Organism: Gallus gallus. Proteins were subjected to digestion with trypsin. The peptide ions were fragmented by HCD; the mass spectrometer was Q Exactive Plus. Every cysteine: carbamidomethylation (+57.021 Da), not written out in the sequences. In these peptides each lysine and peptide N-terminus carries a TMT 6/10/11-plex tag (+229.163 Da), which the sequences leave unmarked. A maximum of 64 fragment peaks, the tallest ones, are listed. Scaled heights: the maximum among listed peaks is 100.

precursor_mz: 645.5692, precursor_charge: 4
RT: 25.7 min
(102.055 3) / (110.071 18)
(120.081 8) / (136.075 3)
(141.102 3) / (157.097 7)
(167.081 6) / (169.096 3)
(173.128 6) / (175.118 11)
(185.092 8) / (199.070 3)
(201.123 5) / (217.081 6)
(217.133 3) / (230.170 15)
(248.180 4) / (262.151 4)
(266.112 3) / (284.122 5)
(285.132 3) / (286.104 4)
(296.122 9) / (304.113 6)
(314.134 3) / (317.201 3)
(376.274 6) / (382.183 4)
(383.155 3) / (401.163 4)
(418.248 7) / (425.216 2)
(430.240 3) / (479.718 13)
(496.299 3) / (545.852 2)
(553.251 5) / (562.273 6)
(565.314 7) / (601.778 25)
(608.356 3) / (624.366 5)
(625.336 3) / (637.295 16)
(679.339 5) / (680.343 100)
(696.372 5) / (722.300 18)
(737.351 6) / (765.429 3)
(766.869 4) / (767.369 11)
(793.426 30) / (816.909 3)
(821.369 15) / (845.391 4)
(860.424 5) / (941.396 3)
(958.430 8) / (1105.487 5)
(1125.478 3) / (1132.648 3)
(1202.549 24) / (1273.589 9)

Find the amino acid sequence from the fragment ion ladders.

The neutral mass of the precursor (m/z 645.5692, 4+) is 2578.248 Da.

y ions read from the C-terminal end; the starting point is water plus a proton (19.018):
y1 175.118: +156.100 = R
y2 262.151: +87.033 = S
y3 425.216: +163.065 = Y
y4 562.273: +137.057 = H
y5 722.300: +160.027 = C(+57.02)
y6 821.369: +99.069 = V
y7 958.430: +137.061 = H
y8 1105.487: +147.057 = F
y9 1202.549: +97.062 = P
y10 1273.589: +71.040 = A
From the end of the y ladder to the whole peptide (MH+): 1305.67 = an unresolved gap

Reading from the N-terminal end, the b series starts at a proton (1.007):
b1 317.201: +316.194 = S with the terminal +229.16
b2 418.248: +101.047 = T
b3 565.314: +147.066 = F
b4 680.343: +115.029 = D
b5 793.426: +113.083 = L/I

The complement of y 1273.589 lies 513.25 from b 793.426: an unresolved gap

These steps get as far as STFDL[513.25]APFHVCHYSR, leaving the gaps open. L stands for leucine or isoleucine, which have the same mass.

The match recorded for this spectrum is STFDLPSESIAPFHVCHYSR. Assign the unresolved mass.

513.25 = PSESI (calculated 513.243)
Peptide mass: 2578.248 Da (calculated).

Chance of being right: 99%
Ions assigned:
| m/z | ion |
|---|---|
| 175.118 | y1 +R |
| 262.151 | y2 +S |
| 425.216 | y3 +Y |
| 562.273 | y4 +H |
| 722.300 | y5 +C |
| 821.369 | y6 +V |
| 958.430 | y7 +H |
| 479.718 | y7^2+ |
| 1105.487 | y8 +F |
| 553.251 | y8^2+ |
| 1202.549 | y9 +P |
| 601.778 | y9^2+ |
| 1273.589 | y10 +A |
| 637.295 | y10^2+ |
| 737.351 | y12^2+ +SI |
| 845.391 | y14^2+ +SE |
| 317.201 | b1 +S |
| 418.248 | b2 +T |
| 565.314 | b3 +F |
| 680.343 | b4 +D |
| 793.426 | b5 +L |
| 941.396 | y7-17 |
| 765.429 | a5 |
| 860.424 | precursor^3+ |
| 141.102 | int AP-28 |
| 157.097 | int PS-28 |
| 167.081 | int PS-18 |
| 169.096 | int AP |
| 173.128 | int SI-28 |
| 185.092 | int PS |
| 199.070 | int SE-18 |
| 201.123 | int SI |
| 217.081 | int SE |
| 285.132 | int FH |
| 286.104 | int SES-18 |
| 296.122 | int PSE-18 |
| 304.113 | int SES |
| 314.134 | int PSE |
| 382.183 | int PFH |
| 401.163 | int PSES |
| 102.055 | Imm-E |
| 110.071 | Imm-H |
| 120.081 | Imm-F |
| 136.075 | Imm-Y |
| 230.170 | cleaved tag |